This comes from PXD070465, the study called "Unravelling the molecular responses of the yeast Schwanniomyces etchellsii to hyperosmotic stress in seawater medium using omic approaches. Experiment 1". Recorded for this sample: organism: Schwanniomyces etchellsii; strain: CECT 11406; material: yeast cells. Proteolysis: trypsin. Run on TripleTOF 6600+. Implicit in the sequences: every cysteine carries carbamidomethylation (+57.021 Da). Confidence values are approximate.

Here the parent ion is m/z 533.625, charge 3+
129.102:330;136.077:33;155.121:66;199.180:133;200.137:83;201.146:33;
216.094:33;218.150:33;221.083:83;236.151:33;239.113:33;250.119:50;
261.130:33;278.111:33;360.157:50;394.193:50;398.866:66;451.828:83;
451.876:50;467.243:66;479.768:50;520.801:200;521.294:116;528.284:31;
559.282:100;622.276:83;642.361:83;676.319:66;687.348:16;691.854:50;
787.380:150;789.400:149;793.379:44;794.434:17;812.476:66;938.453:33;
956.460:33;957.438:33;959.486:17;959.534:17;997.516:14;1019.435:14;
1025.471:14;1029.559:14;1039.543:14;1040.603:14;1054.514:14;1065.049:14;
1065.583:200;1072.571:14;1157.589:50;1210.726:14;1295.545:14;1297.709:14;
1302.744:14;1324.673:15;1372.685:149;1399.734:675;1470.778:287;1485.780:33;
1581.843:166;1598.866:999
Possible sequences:
1) KAPFDERLPAQQAK	strong
Modifications: none
Chemical formula: C71H115N21O21
Monoisotopic mass: 1597.8576 Da
Intensity explained: 53%
Backbone bonds with an ion: 5 of 13
Measured neutral mass: 1597.853 Da
Order not fixed by the main ion series: P3-D5, E6-L8, P9-Q12, A13-K14
Peak assignments: {"129.102": "y(1)-H2O", "200.137": "b(2)", "218.150": "y(2)", "360.157": "int PFD", "520.801": "y(9) 2+", "528.284": "y(5)-NH3", "559.282": "b(5)", "642.361": "y(6)", "691.854": "y(12)-NH3 2+", "1040.603": "y(9)", "1399.734": "y(12)", "1470.778": "y(13)", "1598.866": "precursor"}